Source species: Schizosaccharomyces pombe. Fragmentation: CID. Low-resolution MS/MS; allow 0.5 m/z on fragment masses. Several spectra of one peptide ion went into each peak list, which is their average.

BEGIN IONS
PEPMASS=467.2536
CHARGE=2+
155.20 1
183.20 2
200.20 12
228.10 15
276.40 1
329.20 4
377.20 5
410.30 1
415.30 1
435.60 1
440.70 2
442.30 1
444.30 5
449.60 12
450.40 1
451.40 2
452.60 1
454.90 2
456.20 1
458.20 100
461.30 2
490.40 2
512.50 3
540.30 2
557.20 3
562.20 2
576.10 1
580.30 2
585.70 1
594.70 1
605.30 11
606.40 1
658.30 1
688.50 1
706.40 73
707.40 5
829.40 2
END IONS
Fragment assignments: 377.20 is y3+; 605.30 is y5+; 706.40 is y6+; 228.10 is b2+; 329.20 is b3+; 444.30 is b4+; 557.20 is b5+; 200.20 is a2+; 458.20 is precursor-H2O++; 606.40 is y5+ isotope; 707.40 is y6+ isotope
Interpretation: NLTDLTTR, 99%
Mods: none | Explained intensity: 82% | Protein: Metaxin-1 (mtx1, Q9HE00) | Organism: Schizosaccharomyces pombe